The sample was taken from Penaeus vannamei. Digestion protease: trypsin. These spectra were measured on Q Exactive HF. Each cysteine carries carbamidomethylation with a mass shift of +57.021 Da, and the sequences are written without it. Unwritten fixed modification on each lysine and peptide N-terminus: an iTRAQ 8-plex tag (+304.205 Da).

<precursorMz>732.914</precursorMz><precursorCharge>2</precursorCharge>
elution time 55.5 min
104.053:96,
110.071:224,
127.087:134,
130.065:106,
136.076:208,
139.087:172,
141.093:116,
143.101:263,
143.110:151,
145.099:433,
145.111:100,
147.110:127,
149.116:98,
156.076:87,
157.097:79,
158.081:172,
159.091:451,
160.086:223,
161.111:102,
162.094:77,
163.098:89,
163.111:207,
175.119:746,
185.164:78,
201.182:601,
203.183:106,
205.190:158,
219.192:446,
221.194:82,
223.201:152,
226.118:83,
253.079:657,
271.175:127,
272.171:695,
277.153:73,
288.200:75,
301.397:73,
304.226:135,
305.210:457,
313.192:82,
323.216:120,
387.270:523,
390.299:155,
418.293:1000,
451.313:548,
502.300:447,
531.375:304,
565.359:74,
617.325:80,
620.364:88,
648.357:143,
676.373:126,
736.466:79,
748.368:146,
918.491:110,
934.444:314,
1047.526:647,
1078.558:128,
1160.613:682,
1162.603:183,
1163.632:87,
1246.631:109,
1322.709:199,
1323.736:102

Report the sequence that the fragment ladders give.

Precursor (2+) at m/z 732.914: neutral mass 1463.813 Da.

With water plus a proton (19.018) as the starting point, the y ladder from the C-terminus reads:
y1 175.119: +156.101 = R
y2 288.200: +113.081 = L/I
y3 387.270: +99.070 = V
y4 502.300: +115.030 = D
y5 617.325: +115.025 = D
y6 748.368: +131.043 = M
y7 934.444: +186.076 = W
y8 1047.526: +113.082 = L/I
Between the last y ion and the whole peptide (MH+): 417.29 = L/I with the terminal +304.21

b series, read from the N-terminus, beginning at a proton (1.007):
b1 418.293: +417.286 = L/I with the terminal +304.21
b2 531.375: +113.082 = L/I
b(n) 1078.558: +547.183 = a gap of unknown composition
What remains between the final b ion and the whole peptide (MH+, less water)? 368.25 = a gap of unknown composition

Matched to ILWMDDVIR, 1463.811 Da calc. Caveat: nothing in these steps tells L from I.

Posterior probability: 0.99
Fragment matches:
| m/z | ion |
|---|---|
| 175.119 | y1 |
| 288.200 | y2 |
| 387.270 | y3 |
| 502.300 | y4 |
| 617.325 | y5 |
| 748.368 | y6 |
| 934.444 | y7 |
| 1047.526 | y8 |
| 418.293 | b1 |
| 531.375 | b2 |
| 1078.558 | b6 |
| 271.175 | y2-NH3 |
| 390.299 | a1 |
| 104.053 | Imm-M |
| 159.091 | Imm-W |
| 305.210 | intact tag |